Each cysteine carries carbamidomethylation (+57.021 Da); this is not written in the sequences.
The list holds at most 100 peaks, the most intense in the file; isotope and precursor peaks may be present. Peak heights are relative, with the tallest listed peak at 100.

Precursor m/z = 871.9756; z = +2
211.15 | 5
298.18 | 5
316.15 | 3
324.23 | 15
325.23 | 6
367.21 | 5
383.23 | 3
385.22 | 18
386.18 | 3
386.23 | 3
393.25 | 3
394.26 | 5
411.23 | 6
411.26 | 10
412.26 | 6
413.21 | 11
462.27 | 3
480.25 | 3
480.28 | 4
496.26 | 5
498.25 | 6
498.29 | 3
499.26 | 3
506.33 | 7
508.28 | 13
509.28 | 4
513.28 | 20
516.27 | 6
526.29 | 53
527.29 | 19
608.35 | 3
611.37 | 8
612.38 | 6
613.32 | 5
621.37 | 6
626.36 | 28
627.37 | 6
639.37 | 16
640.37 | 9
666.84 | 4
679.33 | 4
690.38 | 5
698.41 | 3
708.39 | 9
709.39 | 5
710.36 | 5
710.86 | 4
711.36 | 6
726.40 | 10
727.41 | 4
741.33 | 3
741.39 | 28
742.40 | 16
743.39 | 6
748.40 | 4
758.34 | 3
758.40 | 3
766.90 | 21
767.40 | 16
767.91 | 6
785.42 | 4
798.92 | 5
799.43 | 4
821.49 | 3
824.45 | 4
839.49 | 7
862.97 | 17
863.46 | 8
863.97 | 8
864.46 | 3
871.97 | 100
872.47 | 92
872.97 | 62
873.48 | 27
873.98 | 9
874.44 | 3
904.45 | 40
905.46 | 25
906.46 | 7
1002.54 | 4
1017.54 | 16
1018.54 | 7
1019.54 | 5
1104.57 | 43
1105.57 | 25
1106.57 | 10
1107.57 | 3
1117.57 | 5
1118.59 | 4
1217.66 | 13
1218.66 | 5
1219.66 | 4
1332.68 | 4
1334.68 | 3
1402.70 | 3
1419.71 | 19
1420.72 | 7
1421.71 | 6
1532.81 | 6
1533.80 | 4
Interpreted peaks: parent²⁺ (871.97); parent²⁺ 13C (872.47); parent²⁺ 13C2 (872.97); b5 (526.29); y9 (1104.57); y7 (904.45); y6 (741.39); y5 (626.36); parent²⁺ 13C3 (873.48); y7 13C (905.46); y9 13C (1105.57); y13²⁺ (766.90); y4 (513.28); b5 13C (527.29); y12 (1419.71); y3 (385.22); parent-H2O²⁺ (862.97); y6 13C (742.40); y13²⁺ 13C (767.40); b6 (639.37); y8 (1017.54); b3 (324.23); y10 (1217.66); b5-H2O (508.28); y9 13C2 (1106.57); b7 (726.40); b4 (411.26); b6 13C (640.37); b7-H2O (708.39); a6 (611.37); parent-H2O²⁺ 13C2 (863.97); parent-H2O²⁺ 13C (863.46); y7 13C2 (906.46); b8 (839.49); y12 13C (1420.72); y8 13C (1018.54); b6-H2O (621.37); b3 13C (325.23); a6 13C (612.38); y13 (1532.81); y12 13C2 (1421.71); y5 13C (627.37); y13²⁺ 13C2 (767.91); y6 13C2 (743.39); y12²⁺ 13C2 (711.36); b2 (211.15); y8 13C2 (1019.54); y12²⁺ (710.36); b10 (1117.57); y4-NH3 (496.26); b14²⁺ (798.92); y10 13C (1218.66); b7-H2O 13C (709.39); y3-H2O (367.21); y11 (1332.68); b7 13C (727.41); y12²⁺ 13C (710.86); b9 (1002.54); y11²⁺ (666.84); b14²⁺ 13C (799.43); b5-H2O 13C (509.28); y10 13C2 (1219.66); b13²⁺ (748.40); b8-H2O (821.49); y3 13C (386.23); b4-H2O (393.25); int(ISD) (316.15); y9 13C3 (1107.57); a5 (498.29); a7 (698.41); y13-NH3²⁺ (758.40); y5-H2O (608.35); y12-NH3 (1402.70)
Call: PLISDLSLYDIQHTK
Est. probability: 0.99
Other contenders: none
Mods: none | Calculated monoisotopic mass: 1741.9251 Da | Explained intensity: 89% | Backbone bonds with an ion: 13 of 14 | Termini: one end was not made by the enzyme | Stretches of unproven order: P1-L2

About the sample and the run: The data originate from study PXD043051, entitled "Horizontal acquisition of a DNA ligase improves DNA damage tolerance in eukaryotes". The sample was prepared from Adineta vaga. Experimental condition: material: whole animal soluble protein extract. Digested with trypsin. Instrument | timsTOF Pro.